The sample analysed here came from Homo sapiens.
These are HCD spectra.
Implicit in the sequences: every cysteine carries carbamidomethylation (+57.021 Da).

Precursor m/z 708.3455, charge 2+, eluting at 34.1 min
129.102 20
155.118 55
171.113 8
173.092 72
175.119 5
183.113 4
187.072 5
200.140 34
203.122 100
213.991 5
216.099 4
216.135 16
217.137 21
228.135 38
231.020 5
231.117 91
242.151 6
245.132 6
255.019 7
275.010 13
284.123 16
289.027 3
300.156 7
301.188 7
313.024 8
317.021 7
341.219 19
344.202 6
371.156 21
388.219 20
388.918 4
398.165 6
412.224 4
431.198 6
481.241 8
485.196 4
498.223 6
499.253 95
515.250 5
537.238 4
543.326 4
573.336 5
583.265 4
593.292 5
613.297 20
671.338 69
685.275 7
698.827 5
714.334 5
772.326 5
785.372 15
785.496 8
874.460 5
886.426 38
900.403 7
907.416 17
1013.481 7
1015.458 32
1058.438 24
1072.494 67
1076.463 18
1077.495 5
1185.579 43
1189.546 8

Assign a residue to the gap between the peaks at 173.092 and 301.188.
For a gap of 128.096, the match is lysine (K), with residue mass 128.095.

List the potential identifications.
1. VMLGETNPADSKPG (confidence 99%)

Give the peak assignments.
LG internal: 171.113
y2: 173.092
GE internal: 187.072
a2: 203.122
TN internal: 216.099
SK internal: 216.135
ML-CO internal: 217.137
b2: 231.117
ML internal: 245.132
PAD internal: 284.123
LGE internal: 300.156
y3: 301.188
b3: 344.202
PADS internal: 371.156
y4: 388.219
NPAD internal: 398.165
MLGE internal: 431.198
PADSK internal: 499.253
y12++: 593.292
b6-H2O: 613.297
y7: 671.338
y9: 886.426
y11: 1072.494
y12: 1185.579

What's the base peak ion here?
The annotation at m/z 203.122 is a2, which stands for the first 2 residues (VM), charge 1+, minus CO.

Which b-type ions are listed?
b2 and b3.